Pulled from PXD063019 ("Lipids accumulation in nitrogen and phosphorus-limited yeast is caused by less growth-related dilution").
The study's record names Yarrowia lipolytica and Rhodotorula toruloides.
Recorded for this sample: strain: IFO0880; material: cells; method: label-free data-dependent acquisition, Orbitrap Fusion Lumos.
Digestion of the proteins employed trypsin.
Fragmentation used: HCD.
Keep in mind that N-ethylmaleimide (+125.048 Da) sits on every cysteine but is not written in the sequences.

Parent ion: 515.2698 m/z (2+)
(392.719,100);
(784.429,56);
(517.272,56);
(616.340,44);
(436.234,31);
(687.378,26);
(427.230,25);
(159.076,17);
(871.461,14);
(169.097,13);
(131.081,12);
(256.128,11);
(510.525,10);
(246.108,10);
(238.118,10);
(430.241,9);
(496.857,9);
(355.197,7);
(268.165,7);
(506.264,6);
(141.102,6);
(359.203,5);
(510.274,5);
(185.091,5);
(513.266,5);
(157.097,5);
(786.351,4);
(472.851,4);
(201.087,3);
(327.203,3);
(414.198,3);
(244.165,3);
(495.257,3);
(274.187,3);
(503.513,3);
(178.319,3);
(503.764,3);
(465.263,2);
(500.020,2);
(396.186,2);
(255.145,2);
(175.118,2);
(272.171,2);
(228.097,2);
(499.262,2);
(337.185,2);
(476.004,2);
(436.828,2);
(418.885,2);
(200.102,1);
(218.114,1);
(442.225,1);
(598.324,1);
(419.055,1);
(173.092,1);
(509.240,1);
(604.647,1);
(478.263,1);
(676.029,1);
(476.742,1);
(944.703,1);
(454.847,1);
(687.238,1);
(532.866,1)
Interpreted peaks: 175.118 is y1 +R | 272.171 is y2 +P | 359.203 is y3 +S | 430.241 is y4 +A | 517.272 is y5 +S | 616.340 is y6 +V | 687.378 is y7 +A | 784.429 is y8 +P | 392.719 is y8(2+) | 871.461 is y9 +S | 436.234 is y9(2+) | 159.076 is b2 +SA | 246.108 is b3 +S | 414.198 is b5 +PA | 513.266 is b6 +V | 255.145 is y2-NH3 | 499.262 is y5-H2O | 598.324 is y6-H2O | 427.230 is y9-H2O(2+) | 228.097 is b3-H2O | 396.186 is b5-H2O | 495.257 is b6-H2O | 131.081 is a2 | 218.114 is a3 | 506.264 is precursor-H2O(2+) | 141.102 is int(PA-CO) | 157.097 is int(SP-CO) | 169.097 is int(PA) | 185.091 is int(SP) | 238.118 is int(ASP-H2O) | 256.128 is int(ASP) | 268.165 is int(PAV) | 355.197 is int(SPAV)
Hits:
- SASPAVSASPR [0.99]
Matched intensity: 86%
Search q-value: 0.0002